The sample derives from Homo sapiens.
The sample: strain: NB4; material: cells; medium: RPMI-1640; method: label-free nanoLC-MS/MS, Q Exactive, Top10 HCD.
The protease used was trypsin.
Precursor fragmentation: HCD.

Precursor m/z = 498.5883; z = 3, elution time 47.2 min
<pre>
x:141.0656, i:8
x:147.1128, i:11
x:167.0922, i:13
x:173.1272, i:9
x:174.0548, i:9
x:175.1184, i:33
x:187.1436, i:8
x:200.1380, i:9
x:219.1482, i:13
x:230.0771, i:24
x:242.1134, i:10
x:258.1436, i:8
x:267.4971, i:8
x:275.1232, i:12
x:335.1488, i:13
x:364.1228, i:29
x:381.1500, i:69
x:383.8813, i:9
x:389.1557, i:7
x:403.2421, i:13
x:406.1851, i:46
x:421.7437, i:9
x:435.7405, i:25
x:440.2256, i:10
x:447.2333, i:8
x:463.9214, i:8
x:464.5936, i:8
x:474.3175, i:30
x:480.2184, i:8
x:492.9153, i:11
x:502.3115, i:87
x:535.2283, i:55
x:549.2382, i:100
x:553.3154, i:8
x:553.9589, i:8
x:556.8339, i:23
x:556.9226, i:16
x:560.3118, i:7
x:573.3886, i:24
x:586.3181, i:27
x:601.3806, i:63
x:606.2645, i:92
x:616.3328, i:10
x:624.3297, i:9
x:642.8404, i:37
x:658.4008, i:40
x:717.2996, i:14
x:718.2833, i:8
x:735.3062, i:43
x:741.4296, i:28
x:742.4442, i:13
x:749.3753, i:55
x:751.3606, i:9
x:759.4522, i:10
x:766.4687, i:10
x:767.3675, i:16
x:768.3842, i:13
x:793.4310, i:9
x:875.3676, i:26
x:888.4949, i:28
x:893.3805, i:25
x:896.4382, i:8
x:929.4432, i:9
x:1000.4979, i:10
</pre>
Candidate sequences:
#1 RVFVVGTEAEAC[Carbamidomethyl]R, secure, 99%
Molecular formula: C63H104N20O20S | Mass error: -1.7 ppm | Share of listed intensity explained: 49% | Cleavages seen: 10 of 12 | Observed mass: 1492.743 Da | Order not shown by the fragments: R1-F3
Matched peaks: {"y_1": 175.1184, "int(VGT)": 258.1436, "y_2": 335.1488, "y_3-NH3": 389.1557, "b_3": 403.2421, "y_3": 406.1851, "b_8-H2O++": 435.7405, "a_4": 474.3175, "precursor-NH3+++": 492.9153, "b_4": 502.3115, "y_4": 535.2283, "a_5": 573.3886, "b_5": 601.3806, "y_5": 606.2645, "b_6": 658.4008, "y_6-H2O": 717.2996, "y_6-NH3": 718.2833, "y_6": 735.3062, "b_7": 759.4522, "y_8-H2O": 875.3676, "b_8": 888.4949, "y_8": 893.3805}